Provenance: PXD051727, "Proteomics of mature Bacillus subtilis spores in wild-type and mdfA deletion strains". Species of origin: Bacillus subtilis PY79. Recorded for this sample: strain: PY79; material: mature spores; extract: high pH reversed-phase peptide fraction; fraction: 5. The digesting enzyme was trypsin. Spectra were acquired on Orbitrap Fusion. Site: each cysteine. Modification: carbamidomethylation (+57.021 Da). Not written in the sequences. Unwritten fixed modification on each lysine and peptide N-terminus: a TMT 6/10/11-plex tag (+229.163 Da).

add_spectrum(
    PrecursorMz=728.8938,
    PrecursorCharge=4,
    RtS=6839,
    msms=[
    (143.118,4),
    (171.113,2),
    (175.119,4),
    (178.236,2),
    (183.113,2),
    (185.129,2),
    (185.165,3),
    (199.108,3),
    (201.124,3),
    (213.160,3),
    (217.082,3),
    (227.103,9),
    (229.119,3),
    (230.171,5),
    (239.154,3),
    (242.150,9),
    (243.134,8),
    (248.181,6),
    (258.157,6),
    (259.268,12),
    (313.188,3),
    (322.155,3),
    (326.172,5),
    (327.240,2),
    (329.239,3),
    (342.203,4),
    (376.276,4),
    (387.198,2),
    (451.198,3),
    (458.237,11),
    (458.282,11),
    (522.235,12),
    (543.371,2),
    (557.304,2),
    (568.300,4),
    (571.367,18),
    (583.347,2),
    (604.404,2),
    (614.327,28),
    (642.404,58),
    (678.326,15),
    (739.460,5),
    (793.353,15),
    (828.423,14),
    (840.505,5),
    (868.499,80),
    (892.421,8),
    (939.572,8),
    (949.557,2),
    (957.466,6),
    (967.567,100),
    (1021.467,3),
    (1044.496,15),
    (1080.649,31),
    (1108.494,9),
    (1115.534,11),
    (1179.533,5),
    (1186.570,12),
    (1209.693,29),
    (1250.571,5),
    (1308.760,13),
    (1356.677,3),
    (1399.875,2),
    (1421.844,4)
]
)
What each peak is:
175.119 y1 +R
322.155 y2 +M[Oxidation]
451.198 y3 +E
522.235 y4 +A
678.326 y6 +GV
793.353 y7 +D
892.421 y8 +V
1021.467 y9 +E
1108.494 y10 +S
1179.533 y11 +A
1250.571 y12 +A
329.239 b1 +V
458.282 b2 +E
571.367 b3 +I
642.404 b4 +A
739.460 b5 +P
868.499 b6 +E
967.567 b7 +V
1080.649 b8 +I
1209.693 b9 +E
1308.760 b10 +V
1421.844 b11 +I
258.157 y2-64
387.198 y3-64
458.237 y4-64
557.304 y5-64
614.327 y6-64
828.423 y8-64
957.466 y9-64
1044.496 y10-64
1115.534 y11-64
1186.570 y12-64
1356.677 y14-64
949.557 b7-18
543.371 a3
840.505 a6
939.572 a7
143.118 GI-28 internal
171.113 GI internal
185.129 IA internal
185.165 VI-28 internal
199.108 PE-28 internal
201.124 EV-28 internal
213.160 VI internal
217.082 SE internal
227.103 PE internal
229.119 EV internal
242.150 IAG internal
243.134 EI internal
313.188 AGIA internal
326.172 PEV internal
342.203 EVI internal
568.300 PEVIE internal
230.171 intact tag
Sequences that fit:
1. VEIAPEVIEVIAGIAASEVDGVAEM[Oxidation]R, probability 0.99
PTMs: oxidation on M25; Formula: C124[13C]4H215N30[15N]O43S; Error: +1.6 ppm; Intensity explained: 94%; Bonds covered: 22 of 25; Taxon: Bacillus subtilis; Order not shown by the fragments: A12-I14, G21-V22